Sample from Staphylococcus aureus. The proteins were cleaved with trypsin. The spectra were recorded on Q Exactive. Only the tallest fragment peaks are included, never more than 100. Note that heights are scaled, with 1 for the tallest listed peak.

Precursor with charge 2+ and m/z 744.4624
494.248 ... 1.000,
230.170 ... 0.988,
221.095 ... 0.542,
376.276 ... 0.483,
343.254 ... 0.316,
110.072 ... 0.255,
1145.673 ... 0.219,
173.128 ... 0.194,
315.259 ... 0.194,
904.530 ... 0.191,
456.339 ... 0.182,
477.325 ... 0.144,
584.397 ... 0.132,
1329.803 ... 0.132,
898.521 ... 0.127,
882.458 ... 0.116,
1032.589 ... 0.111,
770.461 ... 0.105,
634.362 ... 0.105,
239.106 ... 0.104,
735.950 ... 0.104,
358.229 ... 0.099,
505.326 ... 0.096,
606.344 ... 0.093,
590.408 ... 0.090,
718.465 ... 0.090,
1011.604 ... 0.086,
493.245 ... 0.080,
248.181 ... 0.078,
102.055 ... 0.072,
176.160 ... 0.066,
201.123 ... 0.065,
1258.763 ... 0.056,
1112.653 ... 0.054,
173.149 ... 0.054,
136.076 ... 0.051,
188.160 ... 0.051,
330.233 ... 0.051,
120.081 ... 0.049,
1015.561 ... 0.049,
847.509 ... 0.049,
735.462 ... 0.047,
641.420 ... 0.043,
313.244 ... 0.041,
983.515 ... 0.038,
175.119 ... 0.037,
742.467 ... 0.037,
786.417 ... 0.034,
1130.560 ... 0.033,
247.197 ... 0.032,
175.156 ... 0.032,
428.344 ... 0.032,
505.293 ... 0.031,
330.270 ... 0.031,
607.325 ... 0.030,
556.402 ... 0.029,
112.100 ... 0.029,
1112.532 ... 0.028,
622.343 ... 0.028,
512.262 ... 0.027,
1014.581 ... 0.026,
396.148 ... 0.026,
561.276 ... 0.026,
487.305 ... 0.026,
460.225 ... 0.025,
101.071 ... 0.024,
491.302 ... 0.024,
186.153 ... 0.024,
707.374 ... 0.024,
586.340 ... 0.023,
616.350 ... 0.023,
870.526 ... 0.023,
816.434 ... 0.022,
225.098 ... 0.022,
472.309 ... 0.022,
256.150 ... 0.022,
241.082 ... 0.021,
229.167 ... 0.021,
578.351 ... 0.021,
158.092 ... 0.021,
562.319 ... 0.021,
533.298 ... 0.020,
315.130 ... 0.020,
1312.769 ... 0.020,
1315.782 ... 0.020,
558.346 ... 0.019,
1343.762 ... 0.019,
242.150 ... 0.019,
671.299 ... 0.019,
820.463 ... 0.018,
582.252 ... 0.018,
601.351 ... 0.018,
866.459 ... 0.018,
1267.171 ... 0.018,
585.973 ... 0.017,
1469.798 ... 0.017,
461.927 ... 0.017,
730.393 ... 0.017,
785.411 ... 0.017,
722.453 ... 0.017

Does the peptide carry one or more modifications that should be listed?
Yes. What should be reported: a TMT 6/10/11-plex tag on the N-terminus and a TMT 6/10/11-plex tag on K9.

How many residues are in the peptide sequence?
It has 9 residues.

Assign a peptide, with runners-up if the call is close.
(tmt)-ILQGEQLTK(tmt)
Confidence: very high, 99%

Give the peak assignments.
  101.071 imm. Q
  102.055 imm. E
  230.170 tag ion
  315.130 int. QGE
  315.259 a1
  343.254 b1
  376.276 y1
  428.344 a2
  456.339 b2
  477.325 y2
  556.402 a3
  584.397 b3
  590.408 y3
  641.420 b4
  718.465 y4
  735.462 precursor-H2O^2
  735.950 precursor-NH3^2
  742.467 a5
  770.461 b5
  847.509 y5
  870.526 a6
  898.521 b6
  904.530 y6
  1011.604 b7
  1014.581 y7-H2O
  1015.561 y7-NH3
  1032.589 y7
  1112.653 b8
  1145.673 y8

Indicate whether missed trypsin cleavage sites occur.
No.